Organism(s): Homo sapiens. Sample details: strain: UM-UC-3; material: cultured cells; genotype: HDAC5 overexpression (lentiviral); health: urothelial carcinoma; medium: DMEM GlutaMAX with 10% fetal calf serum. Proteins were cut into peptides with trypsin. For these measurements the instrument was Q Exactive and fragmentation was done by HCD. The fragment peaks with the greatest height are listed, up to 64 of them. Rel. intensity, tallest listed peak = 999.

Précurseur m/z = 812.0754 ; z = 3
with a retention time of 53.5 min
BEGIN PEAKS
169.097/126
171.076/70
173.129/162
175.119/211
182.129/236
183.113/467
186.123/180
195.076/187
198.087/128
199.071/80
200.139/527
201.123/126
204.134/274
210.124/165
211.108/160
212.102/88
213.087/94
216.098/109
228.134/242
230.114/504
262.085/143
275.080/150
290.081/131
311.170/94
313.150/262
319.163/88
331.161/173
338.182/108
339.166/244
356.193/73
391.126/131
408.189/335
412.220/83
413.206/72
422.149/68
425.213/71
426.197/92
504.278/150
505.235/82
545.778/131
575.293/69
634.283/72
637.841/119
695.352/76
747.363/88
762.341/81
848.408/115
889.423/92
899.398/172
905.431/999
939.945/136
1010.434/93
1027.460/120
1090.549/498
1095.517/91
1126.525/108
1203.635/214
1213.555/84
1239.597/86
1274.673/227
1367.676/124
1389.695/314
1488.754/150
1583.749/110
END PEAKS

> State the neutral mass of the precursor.
A neutral mass of 2433.204 Da follows from (m/z − 1.00728) × 3.

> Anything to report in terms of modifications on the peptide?
Yes, specifically carbamidomethylation on C7 and carbamidomethylation on K13.

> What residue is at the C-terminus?
Arginine (R).

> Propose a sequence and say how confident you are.
QVQSLTC(cam)EVDALK(cam)GTNESLER
Certainty: 90%
Close rivals: none

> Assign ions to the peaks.
y8 905.431, a2 200.139, y9 1090.549, internal-SL-H2O 183.113, y12 1389.695, b3-NH3 339.166, b2 228.134, y11 1274.673, y10 1203.635, y1 175.119, b2-H2O 210.124, internal-SL-CO 173.129, b2-NH3 211.108, y4 504.278, y13 1488.754, internal-TC(cam) 262.085, y16++ 939.945, internal-TC(cam)E 391.126, internal-C(cam)E 290.081, y9++ 545.778, internal-QS-H2O 198.087, internal-SL 201.123, y11++ 637.841, y7 848.408, internal-QS 216.098, b3-H2O 338.182, y15++ 889.423, b4-NH3 426.197, y19-NH3++ 1095.517, y6 747.363, b11-H2O 1213.555, y12++ 695.352, b3 356.193, b4-H2O 425.213

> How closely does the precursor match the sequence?
By calculation the m/z is 812.0675, which means an error of +9.8 ppm.

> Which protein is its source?
Vimentin (VIM, P08670), residues 322 to 342.

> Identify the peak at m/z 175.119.
Ion y1 is the peak at m/z 175.119: the last residue (R), charge 1+.

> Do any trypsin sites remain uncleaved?
Missed cleavages: none.